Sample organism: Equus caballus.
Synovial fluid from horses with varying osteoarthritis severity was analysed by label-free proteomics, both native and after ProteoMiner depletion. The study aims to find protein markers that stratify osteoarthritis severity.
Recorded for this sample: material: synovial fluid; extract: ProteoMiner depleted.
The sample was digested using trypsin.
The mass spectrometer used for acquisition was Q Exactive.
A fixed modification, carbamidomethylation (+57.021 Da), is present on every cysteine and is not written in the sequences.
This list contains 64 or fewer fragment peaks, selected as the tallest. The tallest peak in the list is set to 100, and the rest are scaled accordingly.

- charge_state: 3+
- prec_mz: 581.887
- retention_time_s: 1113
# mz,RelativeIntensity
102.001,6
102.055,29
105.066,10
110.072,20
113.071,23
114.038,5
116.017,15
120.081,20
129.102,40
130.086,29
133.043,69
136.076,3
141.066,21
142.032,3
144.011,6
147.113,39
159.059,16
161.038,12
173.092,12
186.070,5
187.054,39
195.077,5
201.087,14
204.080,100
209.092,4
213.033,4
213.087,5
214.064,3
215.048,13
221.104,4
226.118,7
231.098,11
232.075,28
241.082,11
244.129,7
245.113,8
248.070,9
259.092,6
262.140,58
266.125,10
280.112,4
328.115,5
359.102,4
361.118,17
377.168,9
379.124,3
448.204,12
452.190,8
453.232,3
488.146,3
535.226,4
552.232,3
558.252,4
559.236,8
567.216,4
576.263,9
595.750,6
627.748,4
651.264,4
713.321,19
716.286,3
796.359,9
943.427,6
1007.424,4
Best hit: CAEESCFM(+15.99)HQADDK
ID confidence: 0.99
PTMs: oxidation on M8
Explained intensity: 72%
Bond coverage: 10 of 13
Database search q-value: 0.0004
Protein: Complement C3 (C3, A0A9L0RG95)
Taxon: Equus caballus
Measured neutral mass: 1742.639 Da
Assigned peaks: 147.11 is y1 | 262.14 is y2 | 377.17 is y3 | 448.20 is y4 | 576.26 is y5 | 713.32 is y6 | 1007.42 is y8 | 627.75 is y10²⁺ | 232.08 is b2 | 361.12 is b3 | 129.10 is y1-H2O | 130.09 is y1-NH3 | 244.13 is y2-H2O | 245.11 is y2-NH3 | 558.25 is y5-H2O | 559.24 is y5-NH3 | 796.36 is y7-CH4SO | 943.43 is y8-CH4SO | 595.75 is y10-CH4SO²⁺ | 214.06 is b2-H2O | 133.04 is a1 | 204.08 is a2 | 173.09 is int AE-CO | 201.09 is int AE | 231.10 is int EE-CO | 241.08 is int EE-H2O | 248.07 is int SC | 259.09 is int EE | 266.13 is int HQ | 452.19 is int HQAD | 102.06 is immonium E | 110.07 is immonium H | 120.08 is immonium F